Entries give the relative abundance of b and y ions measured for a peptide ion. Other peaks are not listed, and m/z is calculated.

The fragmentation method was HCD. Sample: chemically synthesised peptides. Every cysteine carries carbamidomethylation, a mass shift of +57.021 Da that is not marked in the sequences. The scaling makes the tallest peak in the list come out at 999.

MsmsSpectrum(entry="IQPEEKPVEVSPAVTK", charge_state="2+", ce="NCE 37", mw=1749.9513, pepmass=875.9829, mass=[147.113, 242.150, 248.160, 347.229, 418.266, 513.795, 515.319, 577.843, 602.351, 701.419, 755.412, 830.462, 929.530, 1026.583, 1154.678, 1283.721, 1509.816], rel_int=[280, 490, 579, 210, 50, 60, 899, 30, 450, 160, 120, 200, 100, 999, 150, 70, 230], annotation=["y1", "b2", "y2", "y3", "y4", "y10++", "y5", "y11++", "y6", "y7", "y14++", "y8", "y9", "y10", "y11", "y12", "y14"])

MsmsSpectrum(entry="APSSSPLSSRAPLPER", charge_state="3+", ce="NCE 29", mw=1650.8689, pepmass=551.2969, mass=[169.097, 175.119, 256.129, 430.193, 506.780, 563.322, 611.351, 611.849, 655.365, 698.881, 742.397, 790.923], rel_int=[100, 30, 30, 20, 30, 20, 10, 350, 170, 330, 999, 100], annotation=["b2", "y1", "b3", "b5", "y9++", "y10++", "y5", "y11++", "y12++", "y13++", "y14++", "y15++"])

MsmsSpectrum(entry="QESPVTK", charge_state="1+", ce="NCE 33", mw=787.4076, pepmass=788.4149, mass=[147.113, 248.160, 258.108, 345.140, 347.229, 442.193, 444.282, 531.314, 541.262, 642.309, 660.356], rel_int=[50, 659, 210, 230, 70, 40, 999, 529, 70, 90, 50], annotation=["y1", "y2", "b2", "b3", "y3", "b4", "y4", "y5", "b5", "b6", "y6"])

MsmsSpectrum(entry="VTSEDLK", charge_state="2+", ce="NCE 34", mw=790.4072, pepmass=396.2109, mass=[147.113, 201.123, 260.197, 375.224, 417.198, 504.266, 591.298, 692.346], rel_int=[659, 430, 999, 340, 90, 130, 729, 909], annotation=["y1", "b2", "y2", "y3", "b4", "y4", "y5", "y6"])

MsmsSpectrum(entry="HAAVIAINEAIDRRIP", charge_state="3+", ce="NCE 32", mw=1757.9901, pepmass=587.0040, mass=[116.071, 209.103, 271.182, 280.140, 379.209, 385.256, 420.756, 492.293, 541.357, 563.330, 598.841, 634.359, 676.414, 690.902, 740.436, 775.954, 811.473], rel_int=[30, 659, 210, 110, 90, 20, 80, 30, 140, 50, 30, 110, 20, 230, 220, 999, 709], annotation=["y1", "b2", "y4++", "b3", "b4", "y3", "y7++", "b5", "y4", "b6", "y10++", "y11++", "b7", "y12++", "y13++", "y14++", "y15++"])

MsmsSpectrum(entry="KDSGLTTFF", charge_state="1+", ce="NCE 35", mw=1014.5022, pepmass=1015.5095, mass=[166.086, 244.129, 313.155, 331.161, 388.183, 414.202, 501.267, 515.250, 602.314, 685.356, 703.362, 850.430], rel_int=[40, 999, 410, 230, 200, 60, 829, 40, 480, 330, 390, 280], annotation=["y1", "b2", "y2", "b3", "b4", "y3", "b5", "y4", "b6", "y6", "b7", "b8"])

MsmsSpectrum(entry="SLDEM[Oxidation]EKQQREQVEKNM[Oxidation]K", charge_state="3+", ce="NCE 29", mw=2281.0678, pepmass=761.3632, mass=[147.113, 201.123, 294.148, 316.150, 536.286, 717.362, 781.409, 845.931, 873.902, 919.448, 937.949, 983.970, 1041.483], rel_int=[250, 500, 500, 500, 250, 749, 500, 500, 250, 250, 250, 500, 999], annotation=["y1", "b2", "y2", "b3", "y4", "y11++", "y12++", "y13++", "b14++", "y14++", "b15++", "y15++", "y16++"])

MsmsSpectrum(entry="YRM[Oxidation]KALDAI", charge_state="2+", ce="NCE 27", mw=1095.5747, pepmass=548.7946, mass=[132.102, 203.139, 318.166, 320.172, 333.673, 390.215, 431.250, 447.729, 467.207, 483.247, 595.302, 630.382, 666.339, 779.423, 894.450, 965.487], rel_int=[120, 210, 50, 50, 70, 220, 30, 739, 40, 999, 90, 20, 170, 310, 220, 120], annotation=["y1", "y2", "y3", "b2", "b5++", "b6++", "y4", "b7++", "b3", "b8++", "b4", "y6", "b5", "b6", "b7", "b8"])

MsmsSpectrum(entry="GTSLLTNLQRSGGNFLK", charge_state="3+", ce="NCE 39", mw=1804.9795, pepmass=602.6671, mass=[147.113, 159.076, 246.108, 260.197, 261.158, 359.193, 407.265, 439.746, 503.775, 560.317, 578.330, 617.339, 635.351, 667.862, 700.368, 722.383, 724.404, 780.946, 824.462, 878.484, 1006.543, 1119.627, 1233.670, 1334.718, 1447.802], rel_int=[899, 330, 80, 490, 40, 70, 120, 50, 120, 130, 60, 340, 60, 999, 40, 140, 819, 110, 160, 120, 160, 100, 150, 120, 40], annotation=["y1", "b2", "b3", "y2", "y4++", "b4", "y3", "y8++", "y9++", "y10++", "y5", "y11++", "y6", "y12++", "b14++", "y7", "y13++", "y14++", "y15++", "y8", "y9", "y10", "y11", "y12", "y13"])

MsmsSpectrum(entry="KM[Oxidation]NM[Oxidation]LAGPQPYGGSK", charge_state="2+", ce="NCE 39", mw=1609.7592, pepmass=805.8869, mass=[147.113, 234.145, 276.138, 291.166, 348.188, 502.239, 511.251, 608.304, 736.362, 778.359, 833.415, 890.437, 961.474, 1003.470, 1074.558], rel_int=[150, 130, 70, 130, 460, 20, 160, 999, 20, 50, 110, 350, 240, 30, 130], annotation=["y1", "y2", "b2", "y3", "y4", "b9++", "y5", "y6", "y7", "b7", "y8", "y9", "y10", "b9", "y11"])

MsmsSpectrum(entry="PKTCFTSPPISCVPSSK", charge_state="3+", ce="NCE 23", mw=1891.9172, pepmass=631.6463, mass=[226.155, 382.684, 411.694, 418.230, 460.221, 487.752, 508.747, 517.298, 536.279, 565.289, 579.795, 608.805, 634.302, 677.329, 688.820, 735.349, 738.355, 764.361, 822.381, 877.445, 919.434, 974.498, 1071.550, 1129.571], rel_int=[20, 50, 30, 110, 110, 40, 110, 40, 999, 120, 90, 40, 30, 70, 20, 60, 40, 300, 380, 90, 20, 270, 60, 30], annotation=["b2", "y7++", "b7++", "y4", "b8++", "y9++", "b9++", "y5", "y10++", "b10++", "y11++", "b11++", "b5", "y6", "b12++", "b6", "b13++", "y7", "b7", "y8", "b8", "y9", "y10", "b10"])

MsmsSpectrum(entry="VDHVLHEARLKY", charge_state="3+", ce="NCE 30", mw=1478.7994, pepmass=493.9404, mass=[182.081, 215.103, 310.176, 325.703, 351.190, 352.162, 390.224, 415.711, 451.230, 458.754, 515.296, 529.281, 564.314, 564.830, 579.361, 585.823, 633.359, 649.870, 650.398, 690.873, 701.373, 779.441, 830.416, 916.500, 1029.584, 1128.652], rel_int=[354, 290, 64, 226, 193, 612, 64, 97, 226, 515, 387, 64, 161, 548, 32, 32, 935, 290, 483, 999, 64, 483, 32, 193, 226, 64], annotation=["y1", "b2", "y2", "y5++", "b6++", "b3", "y6++", "b7++", "b4", "y7++", "y8++", "b9++", "b5", "y9++", "y4", "b10++", "y10++", "b11++", "y5", "y11++", "b6", "y6", "b7", "y7", "y8", "y9"])

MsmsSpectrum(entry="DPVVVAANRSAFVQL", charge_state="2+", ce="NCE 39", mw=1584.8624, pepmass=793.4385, mass=[132.102, 213.087, 260.160, 312.155, 359.229, 411.224, 510.292, 581.329, 652.366, 820.468, 922.510, 934.510, 1005.548, 1009.543, 1076.585, 1080.580, 1175.653, 1227.648, 1274.722, 1326.716, 1373.790], rel_int=[60, 470, 80, 999, 10, 330, 70, 40, 20, 20, 20, 60, 110, 10, 240, 50, 340, 60, 150, 30, 30], annotation=["y1", "b2", "y2", "b3", "y3", "b4", "b5", "b6", "b7", "y7", "b9", "y8", "y9", "b10", "y10", "b11", "y11", "b12", "y12", "b13", "y13"])